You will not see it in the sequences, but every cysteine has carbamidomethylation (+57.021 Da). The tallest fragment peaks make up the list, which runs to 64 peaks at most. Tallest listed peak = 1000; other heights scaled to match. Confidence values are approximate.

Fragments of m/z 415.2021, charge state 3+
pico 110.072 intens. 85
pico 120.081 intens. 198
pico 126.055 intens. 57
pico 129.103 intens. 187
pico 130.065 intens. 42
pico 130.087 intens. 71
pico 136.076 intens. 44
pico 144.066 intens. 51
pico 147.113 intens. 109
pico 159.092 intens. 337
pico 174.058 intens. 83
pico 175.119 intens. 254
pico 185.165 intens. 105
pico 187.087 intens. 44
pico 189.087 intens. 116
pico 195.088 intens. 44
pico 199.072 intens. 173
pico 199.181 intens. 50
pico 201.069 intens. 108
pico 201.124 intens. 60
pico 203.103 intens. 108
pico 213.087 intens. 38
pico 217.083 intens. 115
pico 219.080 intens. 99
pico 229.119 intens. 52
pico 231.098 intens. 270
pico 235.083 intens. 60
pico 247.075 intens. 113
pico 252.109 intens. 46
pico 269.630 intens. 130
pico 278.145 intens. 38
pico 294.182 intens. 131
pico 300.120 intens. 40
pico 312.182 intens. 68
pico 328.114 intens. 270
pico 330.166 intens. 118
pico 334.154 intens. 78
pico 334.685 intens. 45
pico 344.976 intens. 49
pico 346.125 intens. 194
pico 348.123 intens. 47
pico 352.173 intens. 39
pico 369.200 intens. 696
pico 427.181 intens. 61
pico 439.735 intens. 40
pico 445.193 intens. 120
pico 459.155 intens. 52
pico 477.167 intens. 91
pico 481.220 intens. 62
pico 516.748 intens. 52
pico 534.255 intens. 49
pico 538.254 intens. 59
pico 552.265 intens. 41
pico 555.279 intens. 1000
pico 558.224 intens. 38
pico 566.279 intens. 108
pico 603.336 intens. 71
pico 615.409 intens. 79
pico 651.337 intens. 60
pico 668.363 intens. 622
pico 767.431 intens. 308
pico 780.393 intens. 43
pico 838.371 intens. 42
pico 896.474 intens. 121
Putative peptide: MDTEVLWGHR (high, 99%)
Mass error: +2.4 ppm
Backbone bonds with an ion: 8 of 9
Protein match: G protein-activated inward rectifier potassium channel 4 (KCNJ5, P48544)
Protein positions: 323-332
Precursor neutral mass: 1242.584 Da
Residues whose order the peaks leave open: M1-D2
Peak identities:
110.07  H immonium
159.09  W immonium
175.12  y1
189.09  int. DT-CO
195.09  int. GH
199.07  int. DT-H2O
201.12  int. EV-CO
203.10  int. TE-CO
213.09  int. TE-H2O
217.08  int. DT
219.08  a2
229.12  int. EV
231.10  int. TE
247.08  b2
269.63  y4-NH3^2
278.15  y4^2
312.18  y2
328.11  int. DTE-H2O
330.17  int. TEV
334.69  y5^2
346.13  int. DTE
348.12  b3
352.17  y3-NH3
369.20  y3
439.74  y7-H2O^2
445.19  int. DTEV
459.16  b4-H2O
477.17  b4
538.25  y4-NH3
555.28  y4
558.22  b5-H2O
651.34  y5-NH3
668.36  y5
767.43  y6
896.47  y7

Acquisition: This sample is of Homo sapiens origin. Fragmentation by HCD.